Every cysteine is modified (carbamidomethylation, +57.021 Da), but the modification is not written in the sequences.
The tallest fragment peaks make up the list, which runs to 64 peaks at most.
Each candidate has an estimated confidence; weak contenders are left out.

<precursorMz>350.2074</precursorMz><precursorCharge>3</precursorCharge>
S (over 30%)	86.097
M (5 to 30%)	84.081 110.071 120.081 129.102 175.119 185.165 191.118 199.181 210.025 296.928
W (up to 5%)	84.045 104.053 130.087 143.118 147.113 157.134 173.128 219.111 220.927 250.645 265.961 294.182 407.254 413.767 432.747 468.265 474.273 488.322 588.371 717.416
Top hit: LAFEALKEK 0.98
Calculated mass: 1047.5964 Da; Intensity explained: 62%; Backbone bonds with an ion: 5 of 8; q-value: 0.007; From protein: Exodeoxyribonuclease 7 large subunit (xseA, Q88P26); Species: Pseudomonas putida
Ions assigned: 84.045 is imm E-H2O, 84.081 is imm K-NH3, 86.097 is imm L/I, 120.081 is imm F, 129.102 is y1-H2O, 130.087 is y1-NH3, 147.113 is y1, 157.134 is a2, 432.747 is y7^2, 468.265 is y8^2, 588.371 is y5, 717.416 is y6

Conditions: The sample was sourced from Pseudomonas putida KT2440. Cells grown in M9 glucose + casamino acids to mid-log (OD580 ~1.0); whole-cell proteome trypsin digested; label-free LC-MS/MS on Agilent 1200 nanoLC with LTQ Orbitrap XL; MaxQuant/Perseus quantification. Conditions of this sample: strain: PaW85 (KT2440 isogenic); material: whole cells; genotype: wild type; medium: M9 glucose + casamino acids; time: mid-log phase. Cleaved with trypsin. The spectra were recorded on LTQ Orbitrap XL.